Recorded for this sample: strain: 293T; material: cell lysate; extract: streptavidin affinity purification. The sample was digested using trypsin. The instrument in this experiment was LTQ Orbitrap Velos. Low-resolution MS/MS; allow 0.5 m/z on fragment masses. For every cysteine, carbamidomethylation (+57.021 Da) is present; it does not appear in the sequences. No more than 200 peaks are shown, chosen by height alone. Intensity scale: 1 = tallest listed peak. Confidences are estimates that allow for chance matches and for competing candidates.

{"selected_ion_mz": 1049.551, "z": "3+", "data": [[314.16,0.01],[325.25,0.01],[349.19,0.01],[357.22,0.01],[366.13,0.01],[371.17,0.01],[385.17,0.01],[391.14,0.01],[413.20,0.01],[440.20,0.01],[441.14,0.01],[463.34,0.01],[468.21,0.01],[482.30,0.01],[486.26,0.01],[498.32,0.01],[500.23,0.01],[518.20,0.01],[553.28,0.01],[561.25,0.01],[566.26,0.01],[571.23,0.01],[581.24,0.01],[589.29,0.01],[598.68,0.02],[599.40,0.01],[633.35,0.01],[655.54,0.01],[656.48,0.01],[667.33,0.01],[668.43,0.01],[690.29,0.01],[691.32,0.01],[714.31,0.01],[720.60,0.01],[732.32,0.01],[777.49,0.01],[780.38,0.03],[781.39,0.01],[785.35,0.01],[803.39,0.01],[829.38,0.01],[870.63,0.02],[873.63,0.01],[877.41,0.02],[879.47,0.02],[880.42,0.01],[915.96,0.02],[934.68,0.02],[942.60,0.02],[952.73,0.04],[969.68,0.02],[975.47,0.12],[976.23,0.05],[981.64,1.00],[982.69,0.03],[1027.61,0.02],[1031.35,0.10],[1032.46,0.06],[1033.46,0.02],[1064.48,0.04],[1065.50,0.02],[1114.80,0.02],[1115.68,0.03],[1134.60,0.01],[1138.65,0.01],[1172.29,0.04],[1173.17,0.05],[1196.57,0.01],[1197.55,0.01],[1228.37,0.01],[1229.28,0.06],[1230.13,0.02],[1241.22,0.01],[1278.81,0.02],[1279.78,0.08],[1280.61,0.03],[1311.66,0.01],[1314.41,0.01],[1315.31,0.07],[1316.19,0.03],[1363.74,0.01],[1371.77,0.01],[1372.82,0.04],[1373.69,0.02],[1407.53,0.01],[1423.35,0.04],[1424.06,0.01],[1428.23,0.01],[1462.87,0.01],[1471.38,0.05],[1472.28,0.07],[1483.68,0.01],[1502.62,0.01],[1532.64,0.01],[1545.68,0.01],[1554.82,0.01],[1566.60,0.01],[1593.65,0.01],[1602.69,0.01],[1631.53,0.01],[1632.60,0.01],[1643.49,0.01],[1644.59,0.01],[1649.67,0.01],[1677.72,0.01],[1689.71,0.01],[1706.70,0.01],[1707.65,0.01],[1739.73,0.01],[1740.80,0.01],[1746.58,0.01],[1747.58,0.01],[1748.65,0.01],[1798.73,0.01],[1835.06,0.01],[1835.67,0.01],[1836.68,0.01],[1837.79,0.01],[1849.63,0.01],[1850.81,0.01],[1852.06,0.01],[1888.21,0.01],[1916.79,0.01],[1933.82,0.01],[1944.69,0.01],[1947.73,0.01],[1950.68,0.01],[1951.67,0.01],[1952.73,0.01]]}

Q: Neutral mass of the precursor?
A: Neutral mass = 3 × (m/z − 1.00728) = 3145.631 Da.

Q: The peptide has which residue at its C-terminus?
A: Arginine, written R.

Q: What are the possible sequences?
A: GFPTDATLDDIK[Label:2H(4)]EWLEDK[Label:2H(4)]GQVLNIQMR[Label:13C(6)] (99%)

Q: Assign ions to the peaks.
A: y6 at 780.38, y9 at 1064.48, y14^2+ at 870.63, y20^2+ at 1229.28, y21^2+ at 1279.78, y22^2+ at 1315.31, y22^3+ at 877.41, y23^2+ at 1372.82, y24^2+ at 1423.35, y25^3+ at 981.64, y25-18^3+ or b17^2+ at 975.47, y6 iso1 at 781.39, y9 iso1 at 1065.50

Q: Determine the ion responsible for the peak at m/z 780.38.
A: You are looking at y6 at m/z 780.38, which corresponds to the last 6 residues (LNIQMR), charge 1+.